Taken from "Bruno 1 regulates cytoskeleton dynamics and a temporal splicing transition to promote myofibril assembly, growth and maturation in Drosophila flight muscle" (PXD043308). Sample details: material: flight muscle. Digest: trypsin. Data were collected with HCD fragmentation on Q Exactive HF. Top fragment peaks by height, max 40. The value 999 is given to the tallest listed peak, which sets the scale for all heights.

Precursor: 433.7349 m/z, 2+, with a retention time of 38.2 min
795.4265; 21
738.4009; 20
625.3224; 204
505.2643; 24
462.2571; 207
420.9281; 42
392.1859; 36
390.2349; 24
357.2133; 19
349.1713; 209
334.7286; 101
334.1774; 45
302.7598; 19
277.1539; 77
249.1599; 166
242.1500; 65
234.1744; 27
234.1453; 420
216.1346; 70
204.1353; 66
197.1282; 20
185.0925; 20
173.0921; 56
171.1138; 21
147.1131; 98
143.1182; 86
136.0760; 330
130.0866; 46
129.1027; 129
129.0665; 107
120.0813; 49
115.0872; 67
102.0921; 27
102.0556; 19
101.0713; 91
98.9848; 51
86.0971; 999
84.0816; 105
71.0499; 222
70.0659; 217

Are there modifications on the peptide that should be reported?
The answer is no.

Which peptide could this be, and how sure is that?
AGLYLDSK, high, 99%

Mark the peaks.
Imm-K-NH3 = 84.0816, Imm-L/I = 86.0971, a2+ = 101.0713, b2+ = 129.0665, y1-H2O+ = 129.1027, y1-NH3+ = 130.0866, Imm-Y = 136.0760, internal GL-CO = 143.1182, y1+ = 147.1131, internal GL = 171.1138, y2-H2O+ = 216.1346, y2+ = 234.1453, b3+ = 242.1500, internal LY-CO = 249.1599, internal LY = 277.1539, internal GLY = 334.1774, y3+ = 349.1713, y4+ = 462.2571, internal LYLD = 505.2643, y5+ = 625.3224, y6+ = 738.4009, y7+ = 795.4265

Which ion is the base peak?
m/z 86.0971 is due to Imm-L/I, that is, the immonium ion of leucine or isoleucine.

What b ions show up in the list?
b2 and b3.

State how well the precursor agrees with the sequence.
Compared with the calculated m/z (433.7345), the error amounts to +0.8 ppm.

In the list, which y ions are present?
y1, y2, y3, y4, y5, y6 and y7.